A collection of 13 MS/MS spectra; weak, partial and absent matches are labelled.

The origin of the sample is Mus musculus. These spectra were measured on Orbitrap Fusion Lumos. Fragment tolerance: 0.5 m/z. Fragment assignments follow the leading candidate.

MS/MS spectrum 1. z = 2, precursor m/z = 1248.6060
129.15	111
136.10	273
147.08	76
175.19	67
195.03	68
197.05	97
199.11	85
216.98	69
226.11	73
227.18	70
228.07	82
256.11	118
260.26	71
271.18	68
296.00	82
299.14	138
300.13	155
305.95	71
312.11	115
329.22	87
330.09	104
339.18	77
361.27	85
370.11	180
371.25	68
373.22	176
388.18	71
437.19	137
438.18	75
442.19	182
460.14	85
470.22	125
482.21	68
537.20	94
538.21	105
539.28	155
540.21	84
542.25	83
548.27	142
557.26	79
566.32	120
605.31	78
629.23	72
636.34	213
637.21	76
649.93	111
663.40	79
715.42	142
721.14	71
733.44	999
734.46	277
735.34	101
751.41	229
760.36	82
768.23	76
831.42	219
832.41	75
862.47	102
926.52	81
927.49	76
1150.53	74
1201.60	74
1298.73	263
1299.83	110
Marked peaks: no assignments
Peptide call: unknown

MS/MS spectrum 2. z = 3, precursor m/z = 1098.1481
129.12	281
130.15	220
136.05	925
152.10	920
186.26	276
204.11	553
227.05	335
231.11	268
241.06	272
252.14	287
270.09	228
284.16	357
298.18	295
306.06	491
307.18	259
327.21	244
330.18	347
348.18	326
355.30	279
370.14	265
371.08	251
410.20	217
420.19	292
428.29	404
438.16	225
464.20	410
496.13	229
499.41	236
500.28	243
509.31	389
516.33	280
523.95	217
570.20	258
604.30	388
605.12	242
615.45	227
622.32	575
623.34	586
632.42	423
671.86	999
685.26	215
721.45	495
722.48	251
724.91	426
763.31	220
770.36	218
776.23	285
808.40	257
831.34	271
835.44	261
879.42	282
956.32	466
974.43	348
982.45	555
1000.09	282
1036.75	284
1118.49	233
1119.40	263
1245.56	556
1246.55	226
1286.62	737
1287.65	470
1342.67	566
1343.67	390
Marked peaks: no assignments
Peptide call: none found

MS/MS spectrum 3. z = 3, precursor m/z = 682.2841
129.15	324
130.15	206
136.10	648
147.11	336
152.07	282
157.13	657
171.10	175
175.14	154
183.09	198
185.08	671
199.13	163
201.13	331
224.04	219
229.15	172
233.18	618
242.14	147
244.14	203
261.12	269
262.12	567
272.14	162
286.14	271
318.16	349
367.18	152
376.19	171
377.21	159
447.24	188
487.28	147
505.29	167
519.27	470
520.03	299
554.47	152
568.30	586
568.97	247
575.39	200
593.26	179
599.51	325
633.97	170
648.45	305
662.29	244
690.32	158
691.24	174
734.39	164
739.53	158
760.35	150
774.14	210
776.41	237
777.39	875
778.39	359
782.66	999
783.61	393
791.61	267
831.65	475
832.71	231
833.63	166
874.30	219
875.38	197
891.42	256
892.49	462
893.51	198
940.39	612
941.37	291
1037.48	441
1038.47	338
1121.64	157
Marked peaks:
147.11,y1 +K
261.12,y3 +GG
318.16,y4 +G
447.24,y5 +E
575.39,y6 +Q
690.32,y7 +D
777.39,y8 +S
891.42,y9 +N
185.08,b2 +SP
286.14,b3 +T
129.15,y1-H2O
244.14,y3-NH3
760.35,y8-NH3
568.97,b10-H2O++
157.13,a2
831.65,y15++ or y16-H3PO4++
778.39,y8 isotope
Peptide call: SPTPS(ph)LS(ph)PARNSDQEGGGK (45%); or SPTPSLS(ph)PARNS(ph)DQEGGGK (45%)
From protein: Serine/arginine repetitive matrix protein 1 (Srrm1, Q52KI8)

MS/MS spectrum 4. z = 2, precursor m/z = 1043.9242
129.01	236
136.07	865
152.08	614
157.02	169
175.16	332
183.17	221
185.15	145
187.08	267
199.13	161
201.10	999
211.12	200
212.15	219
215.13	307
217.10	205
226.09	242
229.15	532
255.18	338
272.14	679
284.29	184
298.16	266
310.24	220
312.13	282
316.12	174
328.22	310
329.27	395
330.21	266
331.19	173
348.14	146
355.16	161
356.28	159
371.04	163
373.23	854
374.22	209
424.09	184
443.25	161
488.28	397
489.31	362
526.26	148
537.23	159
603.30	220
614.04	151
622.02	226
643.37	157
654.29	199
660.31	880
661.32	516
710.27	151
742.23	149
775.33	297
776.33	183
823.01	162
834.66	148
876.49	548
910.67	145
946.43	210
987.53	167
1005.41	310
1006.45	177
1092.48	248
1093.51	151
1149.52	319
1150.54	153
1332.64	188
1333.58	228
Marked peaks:
175.16,y1 +R
272.14,y2 +P
373.23,y3 +T
488.28,y4 +D
603.30,y5 +D
660.31,y6 +G
775.33,y7 +D
876.49,y8 +T
1005.41,y9 +E
1092.48,y10 +S
1149.52,y11 +G
823.01,y15++
229.15,b2 +EV
328.22,b3 +V
443.25,b4 +D
255.18,y2-NH3
355.16,y3-H2O
643.37,y6-NH3
1332.64,y13-H3PO4
211.12,b2-H2O
212.15,b2-NH3
310.24,b3-H2O
526.26,b5-H2O
201.10,a2
374.22,y3 isotope
776.33,y7 isotope
1006.45,y9 isotope
1093.51,y10 isotope
1150.54,y11 isotope
Peptide call: EVVDTLS(ph)NGSETDGDDTPR (70%); or EVVDT(ph)LSNGSETDGDDTPR (30%)
From protein: Trafficking protein particle complex subunit 12 (Trappc12, Q8K2L8)

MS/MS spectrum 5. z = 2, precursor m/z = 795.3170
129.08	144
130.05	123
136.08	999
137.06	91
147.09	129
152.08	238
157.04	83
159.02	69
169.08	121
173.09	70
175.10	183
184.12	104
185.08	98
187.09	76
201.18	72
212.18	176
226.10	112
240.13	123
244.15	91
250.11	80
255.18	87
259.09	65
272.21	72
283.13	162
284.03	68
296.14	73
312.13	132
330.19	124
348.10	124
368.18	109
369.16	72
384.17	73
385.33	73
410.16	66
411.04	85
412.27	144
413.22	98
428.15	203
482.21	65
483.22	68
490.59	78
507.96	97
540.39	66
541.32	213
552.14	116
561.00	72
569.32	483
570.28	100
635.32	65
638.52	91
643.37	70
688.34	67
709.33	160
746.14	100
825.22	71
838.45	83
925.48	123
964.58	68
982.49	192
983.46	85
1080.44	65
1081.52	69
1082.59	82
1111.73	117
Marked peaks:
175.10,y1 +R
569.32,y5
1080.44,y10
157.04,y1-H2O
638.52,y6-H3PO4
709.33,y7-H3PO4
838.45,y8-H3PO4
925.48,y9-H3PO4
982.49,y10-H3PO4
1111.73,y11-H3PO4
212.18,b3-H3PO4
283.13,b4-H3PO4
412.27,b5-H3PO4
482.21,a5
570.28,y5 isotope
983.46,y10-H3PO4 isotope
Peptide call: AS(ph)AAEGSEAS(ph)PPSLR (98%)
Explained intensity: 29% | From protein: Kelch repeat and BTB domain-containing protein 11 (Kbtbd11, Q8BNW9)

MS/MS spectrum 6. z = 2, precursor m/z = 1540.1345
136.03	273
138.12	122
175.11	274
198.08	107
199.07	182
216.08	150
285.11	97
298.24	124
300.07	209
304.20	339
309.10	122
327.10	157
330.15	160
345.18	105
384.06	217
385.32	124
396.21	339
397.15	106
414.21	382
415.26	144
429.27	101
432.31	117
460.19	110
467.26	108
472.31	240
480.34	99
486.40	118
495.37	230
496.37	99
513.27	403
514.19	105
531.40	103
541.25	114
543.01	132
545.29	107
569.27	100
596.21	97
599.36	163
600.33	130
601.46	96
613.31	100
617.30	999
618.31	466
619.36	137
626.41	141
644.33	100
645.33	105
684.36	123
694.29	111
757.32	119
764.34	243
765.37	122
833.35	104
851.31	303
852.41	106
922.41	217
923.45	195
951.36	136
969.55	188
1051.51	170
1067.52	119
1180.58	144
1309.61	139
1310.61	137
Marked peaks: no assignments
Peptide call: unassigned

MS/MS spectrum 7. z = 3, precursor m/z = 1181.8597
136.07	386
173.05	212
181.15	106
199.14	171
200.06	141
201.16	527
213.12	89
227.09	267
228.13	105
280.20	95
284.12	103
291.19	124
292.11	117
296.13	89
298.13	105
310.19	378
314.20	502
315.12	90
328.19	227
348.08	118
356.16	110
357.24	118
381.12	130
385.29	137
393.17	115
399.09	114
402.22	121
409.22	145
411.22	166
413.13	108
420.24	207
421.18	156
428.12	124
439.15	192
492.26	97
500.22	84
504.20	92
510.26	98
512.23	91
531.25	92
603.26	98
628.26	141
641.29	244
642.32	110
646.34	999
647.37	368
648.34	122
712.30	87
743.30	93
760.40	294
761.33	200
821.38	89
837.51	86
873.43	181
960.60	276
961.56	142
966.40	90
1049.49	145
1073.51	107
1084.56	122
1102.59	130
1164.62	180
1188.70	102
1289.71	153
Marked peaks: no assignments
Peptide call: unknown

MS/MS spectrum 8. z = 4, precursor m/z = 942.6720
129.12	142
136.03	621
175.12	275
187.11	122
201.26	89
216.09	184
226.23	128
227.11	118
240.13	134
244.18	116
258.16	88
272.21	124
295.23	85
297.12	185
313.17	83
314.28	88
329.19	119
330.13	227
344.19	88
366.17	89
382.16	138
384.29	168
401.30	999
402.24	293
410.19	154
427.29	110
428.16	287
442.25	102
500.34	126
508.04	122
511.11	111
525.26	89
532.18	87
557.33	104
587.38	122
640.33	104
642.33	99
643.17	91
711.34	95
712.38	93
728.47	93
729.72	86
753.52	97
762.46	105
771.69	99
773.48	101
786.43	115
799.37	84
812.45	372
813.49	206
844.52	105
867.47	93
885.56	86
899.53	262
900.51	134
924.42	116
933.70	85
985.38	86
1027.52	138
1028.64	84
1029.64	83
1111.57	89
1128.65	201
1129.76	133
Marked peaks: no assignments
Peptide call: unknown

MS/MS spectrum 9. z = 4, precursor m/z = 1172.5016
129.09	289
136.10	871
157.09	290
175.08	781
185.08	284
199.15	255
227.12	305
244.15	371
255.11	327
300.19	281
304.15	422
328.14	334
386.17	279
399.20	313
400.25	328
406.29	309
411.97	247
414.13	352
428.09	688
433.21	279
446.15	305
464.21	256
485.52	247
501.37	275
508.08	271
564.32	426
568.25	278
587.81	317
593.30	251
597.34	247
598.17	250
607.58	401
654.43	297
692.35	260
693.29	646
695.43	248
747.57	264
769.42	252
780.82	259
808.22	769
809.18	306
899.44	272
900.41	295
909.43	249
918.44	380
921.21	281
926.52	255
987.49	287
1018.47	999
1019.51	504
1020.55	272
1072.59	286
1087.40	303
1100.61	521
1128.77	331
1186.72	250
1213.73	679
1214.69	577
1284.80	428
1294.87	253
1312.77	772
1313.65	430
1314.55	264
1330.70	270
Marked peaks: no assignments
Peptide call: not identified

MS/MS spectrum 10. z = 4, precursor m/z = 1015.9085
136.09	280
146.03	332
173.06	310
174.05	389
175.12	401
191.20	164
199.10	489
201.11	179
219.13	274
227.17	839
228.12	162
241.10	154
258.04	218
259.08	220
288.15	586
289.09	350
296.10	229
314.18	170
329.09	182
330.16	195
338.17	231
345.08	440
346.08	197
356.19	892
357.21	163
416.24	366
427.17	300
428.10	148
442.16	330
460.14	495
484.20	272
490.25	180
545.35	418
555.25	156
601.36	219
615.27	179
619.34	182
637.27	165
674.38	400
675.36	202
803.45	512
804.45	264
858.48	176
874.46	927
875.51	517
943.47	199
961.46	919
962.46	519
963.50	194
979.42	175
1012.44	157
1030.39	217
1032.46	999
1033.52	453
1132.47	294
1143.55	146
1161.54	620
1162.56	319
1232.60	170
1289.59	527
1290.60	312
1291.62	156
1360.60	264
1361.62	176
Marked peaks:
175.12,y1 +R
288.15,y2 +L
416.24,y3 +Q
545.35,y4 +E
674.38,y5 +E
803.45,y6 +E
874.46,y7 +A
961.46,y8 +S
1032.46,y9 +A
1161.54,y10 +E
1232.60,y11 +A
1289.59,y12 +G
1360.60,y13 +A
858.48,y16++ +PEE
174.05,b1 +(ac)-M
1132.47,b11
943.47,y8-H2O
615.27,b6-H2O
146.03,a1
1143.55,y10-H2O or y31+++
675.36,y5 isotope
804.45,y6 isotope
875.51,y7 isotope
962.46,y8 isotope
1033.52,y9 isotope
1162.56,y10 isotope
1290.60,y12 isotope
1361.62,y13 isotope
Peptide call: (ac)-MDGDGDPESVSHPEEAS(ph)PEEQPEEAGAEASAEEEQLR (80%); or (ac)-MDGDGDPES(ph)VSHPEEASPEEQPEEAGAEASAEEEQLR (10%); or (ac)-MDGDGDPESVS(ph)HPEEASPEEQPEEAGAEASAEEEQLR (5%)
From protein: F-box only protein 2 (Fbxo2, Q80UW2)

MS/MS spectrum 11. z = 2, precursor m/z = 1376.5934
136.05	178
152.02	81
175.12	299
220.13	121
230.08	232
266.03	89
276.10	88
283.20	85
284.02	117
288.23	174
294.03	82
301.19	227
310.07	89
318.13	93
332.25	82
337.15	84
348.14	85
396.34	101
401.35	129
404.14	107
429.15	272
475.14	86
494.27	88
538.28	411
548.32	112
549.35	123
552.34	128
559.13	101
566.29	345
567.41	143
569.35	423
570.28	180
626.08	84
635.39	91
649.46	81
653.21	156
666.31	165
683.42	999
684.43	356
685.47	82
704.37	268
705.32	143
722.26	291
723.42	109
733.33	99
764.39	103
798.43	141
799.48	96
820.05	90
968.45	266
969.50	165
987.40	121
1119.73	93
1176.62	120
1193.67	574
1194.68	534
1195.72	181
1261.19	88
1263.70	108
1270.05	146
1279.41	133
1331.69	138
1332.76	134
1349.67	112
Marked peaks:
175.12,y1 +R
288.23,y2 +L
401.35,y3 +L
569.35,y5 +PA
683.42,y6 +N
798.43,y7 +D
968.45,y9 +GL
1193.67,y11 +PQ
230.08,b2 +TQ
301.19,b3 +A
429.15,b4 +Q
566.29,b5 +H
653.21,b6 +S
552.34,y5-NH3
1349.67,y13-H3PO4
283.20,b3-H2O
284.02,b3-NH3
548.32,b5-H2O
722.26,b7-H3PO4
538.28,a5
1176.62,y11-NH3 or b22++
567.41,b5 isotope
570.28,y5 isotope
684.43,y6 isotope
723.42,b7-H3PO4 isotope
969.50,y9 isotope
1194.68,y11 isotope
Peptide call: TQAQHSS(ph)PGEMASS(ph)PQGLDNPALLR (40%); or TQAQHS(ph)SPGEMASS(ph)PQGLDNPALLR (20%); or TQAQHSS(ph)PGEMAS(ph)SPQGLDNPALLR (15%); or TQAQHSSPGEMAS(ph)S(ph)PQGLDNPALLR (10%)
From protein: Protein DDI1 homolog 2 (Ddi2, A2ADY9)

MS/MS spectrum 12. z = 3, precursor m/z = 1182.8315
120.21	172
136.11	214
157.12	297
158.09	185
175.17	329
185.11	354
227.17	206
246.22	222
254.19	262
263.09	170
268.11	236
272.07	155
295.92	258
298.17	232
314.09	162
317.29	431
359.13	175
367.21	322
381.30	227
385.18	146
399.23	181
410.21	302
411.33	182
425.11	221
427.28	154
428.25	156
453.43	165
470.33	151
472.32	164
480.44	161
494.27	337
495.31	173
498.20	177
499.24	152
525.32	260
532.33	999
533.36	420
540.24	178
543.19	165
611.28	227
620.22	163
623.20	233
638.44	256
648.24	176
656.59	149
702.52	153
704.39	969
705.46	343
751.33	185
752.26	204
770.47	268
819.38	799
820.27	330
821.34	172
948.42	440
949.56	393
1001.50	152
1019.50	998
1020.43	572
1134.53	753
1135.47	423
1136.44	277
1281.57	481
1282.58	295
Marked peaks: no assignments
Peptide call: not identified

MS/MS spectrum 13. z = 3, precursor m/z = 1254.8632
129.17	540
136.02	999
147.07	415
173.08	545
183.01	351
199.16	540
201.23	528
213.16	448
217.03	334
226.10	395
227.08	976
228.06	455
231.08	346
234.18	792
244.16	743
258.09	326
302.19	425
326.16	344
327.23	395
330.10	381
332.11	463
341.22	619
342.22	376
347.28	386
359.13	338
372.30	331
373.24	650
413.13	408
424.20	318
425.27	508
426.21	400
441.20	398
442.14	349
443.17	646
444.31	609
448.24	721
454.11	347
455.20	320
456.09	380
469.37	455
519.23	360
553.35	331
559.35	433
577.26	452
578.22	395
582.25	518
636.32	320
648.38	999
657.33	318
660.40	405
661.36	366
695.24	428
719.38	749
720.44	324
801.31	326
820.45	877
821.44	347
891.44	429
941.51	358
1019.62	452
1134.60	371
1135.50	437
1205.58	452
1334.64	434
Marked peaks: no assignments
Peptide call: no reliable match